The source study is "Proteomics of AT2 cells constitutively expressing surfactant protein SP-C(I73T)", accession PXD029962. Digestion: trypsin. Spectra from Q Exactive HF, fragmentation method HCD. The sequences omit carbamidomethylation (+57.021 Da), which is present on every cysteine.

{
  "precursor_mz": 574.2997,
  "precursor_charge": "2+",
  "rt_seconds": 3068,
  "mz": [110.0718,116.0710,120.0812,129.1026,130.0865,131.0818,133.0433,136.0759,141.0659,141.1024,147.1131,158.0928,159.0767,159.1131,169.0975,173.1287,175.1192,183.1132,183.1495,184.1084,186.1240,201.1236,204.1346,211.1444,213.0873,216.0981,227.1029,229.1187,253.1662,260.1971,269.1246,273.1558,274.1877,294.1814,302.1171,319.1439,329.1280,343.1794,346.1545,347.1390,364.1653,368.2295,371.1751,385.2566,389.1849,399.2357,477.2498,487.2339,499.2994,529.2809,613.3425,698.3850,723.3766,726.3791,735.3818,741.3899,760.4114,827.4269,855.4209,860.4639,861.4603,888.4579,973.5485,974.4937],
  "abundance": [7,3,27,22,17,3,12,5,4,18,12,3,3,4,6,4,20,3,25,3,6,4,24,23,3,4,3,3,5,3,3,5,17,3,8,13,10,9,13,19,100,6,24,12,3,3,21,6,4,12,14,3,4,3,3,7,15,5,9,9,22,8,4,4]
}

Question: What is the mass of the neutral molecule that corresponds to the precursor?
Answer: 1146.585 Da, i.e. (m/z − 1.00728) × 2.

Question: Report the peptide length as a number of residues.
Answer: Length: 10 residues.

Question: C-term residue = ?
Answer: Arginine (R)

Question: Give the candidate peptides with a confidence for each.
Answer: ASQTFNNPLR 0.99

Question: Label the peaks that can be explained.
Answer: 175.1192 is y1 | 385.2566 is y3 | 499.2994 is y4 | 613.3425 is y5 | 760.4114 is y6 | 861.4603 is y7 | 159.0767 is b2 | 158.0928 is y1-NH3 | 368.2295 is y3-NH3 | 141.0659 is b2-H2O | 269.1246 is b3-H2O | 131.0818 is a2 | 120.0812 is imm(F)

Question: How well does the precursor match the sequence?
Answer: m/z (calc) = 574.2964; error = +5.8 ppm.

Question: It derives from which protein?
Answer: Dynein axonemal intermediate chain 1 (Dnai1, Q8C0M8), residues 199 to 208.